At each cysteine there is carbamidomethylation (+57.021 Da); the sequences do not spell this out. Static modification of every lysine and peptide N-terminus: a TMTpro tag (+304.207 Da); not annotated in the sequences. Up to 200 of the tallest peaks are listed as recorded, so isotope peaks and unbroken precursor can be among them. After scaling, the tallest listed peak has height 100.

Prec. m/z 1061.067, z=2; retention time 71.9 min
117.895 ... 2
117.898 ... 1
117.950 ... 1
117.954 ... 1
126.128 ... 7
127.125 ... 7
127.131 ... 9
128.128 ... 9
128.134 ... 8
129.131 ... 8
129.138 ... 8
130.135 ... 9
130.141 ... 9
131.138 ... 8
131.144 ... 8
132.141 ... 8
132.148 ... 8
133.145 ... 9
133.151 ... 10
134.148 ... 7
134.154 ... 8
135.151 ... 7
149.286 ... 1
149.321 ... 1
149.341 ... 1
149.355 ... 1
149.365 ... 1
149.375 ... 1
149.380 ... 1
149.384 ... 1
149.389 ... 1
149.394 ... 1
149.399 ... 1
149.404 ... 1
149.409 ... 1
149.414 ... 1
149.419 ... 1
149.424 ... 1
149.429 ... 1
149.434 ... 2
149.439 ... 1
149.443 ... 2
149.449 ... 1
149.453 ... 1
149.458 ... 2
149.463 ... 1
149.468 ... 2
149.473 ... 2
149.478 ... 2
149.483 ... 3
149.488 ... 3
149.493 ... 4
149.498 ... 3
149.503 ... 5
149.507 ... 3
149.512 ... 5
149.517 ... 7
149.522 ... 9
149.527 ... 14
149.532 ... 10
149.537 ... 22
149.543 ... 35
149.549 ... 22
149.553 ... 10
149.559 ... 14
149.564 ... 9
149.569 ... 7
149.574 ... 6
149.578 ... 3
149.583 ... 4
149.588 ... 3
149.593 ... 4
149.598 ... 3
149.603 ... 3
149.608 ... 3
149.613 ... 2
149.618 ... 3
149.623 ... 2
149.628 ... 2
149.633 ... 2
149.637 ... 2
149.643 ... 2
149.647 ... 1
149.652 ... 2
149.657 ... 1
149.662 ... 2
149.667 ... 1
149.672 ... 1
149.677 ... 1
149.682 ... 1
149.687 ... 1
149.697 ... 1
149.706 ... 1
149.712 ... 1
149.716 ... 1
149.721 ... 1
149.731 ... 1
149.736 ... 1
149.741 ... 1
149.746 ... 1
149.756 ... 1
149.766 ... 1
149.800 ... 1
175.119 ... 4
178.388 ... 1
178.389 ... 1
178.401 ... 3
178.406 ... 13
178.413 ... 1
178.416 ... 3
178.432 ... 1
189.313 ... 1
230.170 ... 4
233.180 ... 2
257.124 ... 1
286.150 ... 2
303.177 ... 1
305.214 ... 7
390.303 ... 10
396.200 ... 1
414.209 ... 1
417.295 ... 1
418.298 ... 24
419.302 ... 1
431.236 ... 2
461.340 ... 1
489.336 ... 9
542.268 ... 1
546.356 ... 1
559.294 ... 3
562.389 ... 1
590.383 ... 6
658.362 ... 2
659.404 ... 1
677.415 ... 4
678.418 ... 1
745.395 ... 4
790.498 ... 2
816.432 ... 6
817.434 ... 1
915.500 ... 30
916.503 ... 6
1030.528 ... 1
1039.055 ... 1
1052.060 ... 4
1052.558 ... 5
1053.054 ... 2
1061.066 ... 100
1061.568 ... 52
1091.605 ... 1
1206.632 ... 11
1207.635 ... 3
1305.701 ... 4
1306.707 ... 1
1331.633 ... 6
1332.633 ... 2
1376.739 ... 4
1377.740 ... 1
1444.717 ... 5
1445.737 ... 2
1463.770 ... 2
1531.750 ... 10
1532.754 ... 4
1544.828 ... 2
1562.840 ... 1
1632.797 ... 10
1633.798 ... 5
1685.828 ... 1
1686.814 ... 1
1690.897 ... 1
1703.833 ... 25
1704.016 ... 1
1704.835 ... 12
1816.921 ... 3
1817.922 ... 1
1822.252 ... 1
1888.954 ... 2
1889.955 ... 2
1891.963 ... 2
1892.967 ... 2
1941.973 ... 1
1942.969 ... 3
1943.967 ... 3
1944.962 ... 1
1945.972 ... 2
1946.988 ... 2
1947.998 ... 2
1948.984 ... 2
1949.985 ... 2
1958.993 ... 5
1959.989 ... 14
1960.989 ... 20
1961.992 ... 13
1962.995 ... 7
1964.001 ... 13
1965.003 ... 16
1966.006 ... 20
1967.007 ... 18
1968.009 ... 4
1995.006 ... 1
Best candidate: IATSLD(-h2o)GFDVASVQQQR, probability 0.85; else something unlisted, probability 0.15
Mods: dehydration on D6 | Molecular formula: C86[13C]7H150N24[15N]2O30 | Intensity explained: 53% | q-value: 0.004
Peak labels:
  175.119 y(1)
  303.177 y(2)
  431.236 y(3)
  559.294 y(4)
  658.362 y(5)
  745.395 y(6)
  816.432 y(7)
  915.500 y(8)
  1030.528 y(9)
  1331.633 y(12)
  1444.717 y(13)
  1531.750 y(14)
  1632.797 y(15)
  1703.833 y(16)
  418.298 b(1)
  489.336 b(2)
  590.383 b(3)
  677.415 b(4)
  790.498 b(5)
  1091.605 b(8)
  1206.632 b(9)
  1305.701 b(10)
  1376.739 b(11)
  1463.770 b(12)
  1562.840 b(13)
  1690.897 b(14)
  286.150 y(2)-NH3
  414.209 y(3)-NH3
  542.268 y(4)-NH3
  1685.828 y(16)-H2O
  659.404 b(4)-H2O
  1544.828 b(13)-H2O
  390.303 a(1)
  461.340 a(2)
  562.389 a(3)
  1052.060 precursor-H2O(2+)
  1061.066 precursor(2+)
  305.214 cleaved tag
  126.128 reporter ion
  127.125 reporter ion
  127.131 reporter ion
  128.128 reporter ion
  128.134 reporter ion
  129.131 reporter ion
  129.138 reporter ion
  130.135 reporter ion
  130.141 reporter ion
  131.138 reporter ion
  131.144 reporter ion
  132.141 reporter ion
  132.148 reporter ion
  133.145 reporter ion
  133.151 reporter ion
  134.148 reporter ion
  134.154 reporter ion
  135.151 reporter ion
  419.302 b(1) 13C
  678.418 b(4) 13C
  817.434 y(7) 13C
  916.503 y(8) 13C
  1052.558 precursor-H2O(2+) 13C
  1053.054 precursor-H2O(2+) 13C2
  1061.568 precursor(2+) 13C
  1207.635 b(9) 13C
  1306.707 b(10) 13C
  1332.633 y(12) 13C
  1377.740 b(11) 13C
  1532.754 y(14) 13C
  1633.798 y(15) 13C
  1704.835 y(16) 13C

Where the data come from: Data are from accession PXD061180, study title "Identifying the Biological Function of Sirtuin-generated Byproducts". Taxon: Homo sapiens. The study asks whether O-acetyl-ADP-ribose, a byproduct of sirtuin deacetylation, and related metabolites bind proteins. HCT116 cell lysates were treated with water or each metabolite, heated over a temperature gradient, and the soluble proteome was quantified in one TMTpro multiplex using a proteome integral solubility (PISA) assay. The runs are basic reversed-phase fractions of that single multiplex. The peptides come from proteins digested with trypsin. Which instrument and fragmentation? Orbitrap Fusion Lumos and HCD.